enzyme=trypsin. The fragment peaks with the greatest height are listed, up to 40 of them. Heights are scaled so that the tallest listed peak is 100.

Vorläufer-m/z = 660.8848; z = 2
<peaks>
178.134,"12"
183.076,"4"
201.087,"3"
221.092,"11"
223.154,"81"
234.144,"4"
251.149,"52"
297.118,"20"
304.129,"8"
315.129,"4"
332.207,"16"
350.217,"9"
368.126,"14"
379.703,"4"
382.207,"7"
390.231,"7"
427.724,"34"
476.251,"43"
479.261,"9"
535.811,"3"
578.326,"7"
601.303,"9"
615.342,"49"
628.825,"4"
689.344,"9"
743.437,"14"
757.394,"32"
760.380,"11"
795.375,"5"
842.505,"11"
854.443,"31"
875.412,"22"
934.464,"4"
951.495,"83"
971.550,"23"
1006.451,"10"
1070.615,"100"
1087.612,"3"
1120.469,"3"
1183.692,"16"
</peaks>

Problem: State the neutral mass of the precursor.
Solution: 1319.755 Da, where the mass equals 2 times (m/z − 1.00728).

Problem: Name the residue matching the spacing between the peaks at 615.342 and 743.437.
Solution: Between the peaks lies a gap of 128.095, matching lysine (K), for which the residue mass is 128.095.

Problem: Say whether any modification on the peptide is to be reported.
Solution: None.

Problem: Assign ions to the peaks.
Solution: y(2) (234.144), y(4) (390.231), y(6) (615.342), y(7) (743.437), y(8) (842.505), y(9) (971.550), y(10) (1070.615), y(10)++ (535.811), y(11) (1183.692), b(2) (251.149), b(3) (350.217), b(4) (479.261), b(5) (578.326), b(10) (1087.612), b(3)-H2O (332.207), a(2) (223.154), int PQGV (382.207)

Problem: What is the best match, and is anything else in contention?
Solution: HIVEVKPQGVSK
Probability correct: 99%

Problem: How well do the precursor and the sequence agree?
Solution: From the calculated m/z, 660.8853, an error of -0.8 ppm follows.

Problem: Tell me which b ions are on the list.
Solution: b2, b3, b4, b5 and b10.

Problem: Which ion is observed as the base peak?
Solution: The peak at m/z 1070.615 is the ion y(10), which here means the last 10 residues (VEVKPQGVSK), charge 1+.